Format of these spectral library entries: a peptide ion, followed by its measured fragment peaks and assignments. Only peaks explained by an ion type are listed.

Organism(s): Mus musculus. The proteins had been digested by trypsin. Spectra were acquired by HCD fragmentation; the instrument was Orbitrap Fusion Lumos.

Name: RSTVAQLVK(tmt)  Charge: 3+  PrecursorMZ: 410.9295
peak 200.103 / 36 <internal-AQ>
peak 227.114 / 32 <b2-17>
peak 230.170 / 209 <whole tag>
peak 244.140 / 21 <b2>
peak 258.151 / 14 <b5^2>
peak 317.193 / 48 <a3>
peak 327.178 / 39 <b3-18>
peak 328.162 / 28 <b3-17>
peak 345.188 / 207 <b3>
peak 359.249 / 28 <y1-17>
peak 376.276 / 999 <y1>
peak 416.262 / 306 <a4>
peak 426.246 / 23 <b4-18>
peak 427.230 / 28 <b4-17>
peak 444.257 / 465 <b4>
peak 475.345 / 726 <y2>
peak 487.299 / 372 <a5>
peak 497.284 / 16 <b5-18>
peak 498.268 / 30 <b5-17>
peak 515.294 / 531 <b5>
peak 588.429 / 208 <y3>
peak 615.357 / 395 <a6>
peak 626.326 / 47 <b6-17>
peak 643.352 / 446 <b6>
peak 699.460 / 79 <y4-17>
peak 728.441 / 243 <a7>
peak 739.408 / 13 <b7-17>
peak 756.436 / 30 <b7>
P(correct): 0.99

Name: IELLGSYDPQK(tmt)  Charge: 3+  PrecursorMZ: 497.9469
peak 136.076 / 505 <imm(Y)>
peak 145.061 / 25 <internal-GS>
peak 171.113 / 38 <internal-LG>
peak 198.124 / 39 <internal-PQ-28>
peak 199.181 / 114 <internal-LL-28>
peak 215.139 / 385 <a2>
peak 223.108 / 88 <internal-SY-28>
peak 225.123 / 22 <b2-18>
peak 226.119 / 81 <internal-PQ>
peak 227.175 / 82 <internal-LL>
peak 230.170 / 208 <whole tag>
peak 240.134 / 72 <internal-LGS-18>
peak 243.134 / 779 <b2>
peak 244.158 / 43 <y2-17^2>
peak 251.103 / 41 <internal-SY>
peak 252.671 / 20 <y2^2>
peak 258.145 / 48 <internal-LGS>
peak 279.098 / 130 <internal-YD>
peak 284.197 / 42 <internal-LLG>
peak 292.684 / 135 <y3-17^2>
peak 301.197 / 438 <y3^2>
peak 338.208 / 41 <b3-18>
peak 356.218 / 194 <b3>
peak 366.130 / 41 <internal-SYD>
peak 376.276 / 935 <y1>
peak 413.240 / 29 <internal-ELLG>
peak 423.151 / 52 <internal-GSYD>
peak 486.324 / 65 <y2-18>
peak 487.308 / 438 <y2-17>
peak 504.334 / 809 <y2>
peak 583.376 / 21 <y3-18>
peak 584.361 / 27 <y3-17>
peak 595.345 / 25 <b6-18>
peak 601.387 / 999 <y3>
peak 716.414 / 60 <y4>
peak 1023.530 / 30 <y7>
P(correct): 0.99

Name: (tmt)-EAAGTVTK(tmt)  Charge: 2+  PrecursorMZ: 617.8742
peak 230.170 / 999 <whole tag>
peak 331.218 / 310 <a1>
peak 359.213 / 674 <b1>
peak 376.276 / 476 <y1>
peak 402.255 / 186 <a2>
peak 430.250 / 534 <b2>
peak 473.292 / 107 <a3>
peak 477.323 / 545 <y2>
peak 501.287 / 390 <b3>
peak 558.309 / 237 <b4>
peak 576.392 / 273 <y3>
peak 608.869 / 239 <precursor-18^2>
peak 631.361 / 123 <a5>
peak 641.346 / 95 <b5-18>
peak 659.356 / 521 <b5>
peak 677.440 / 183 <y4>
peak 716.449 / 26 <y5-18>
peak 730.429 / 108 <a6>
peak 734.461 / 534 <y5>
peak 740.415 / 119 <b6-18>
peak 758.424 / 391 <b6>
peak 805.498 / 490 <y6>
peak 831.479 / 39 <a7>
peak 841.464 / 48 <b7-18>
peak 858.524 / 27 <y7-18>
peak 859.472 / 259 <b7>
peak 876.535 / 635 <y7>
P(correct): 0.99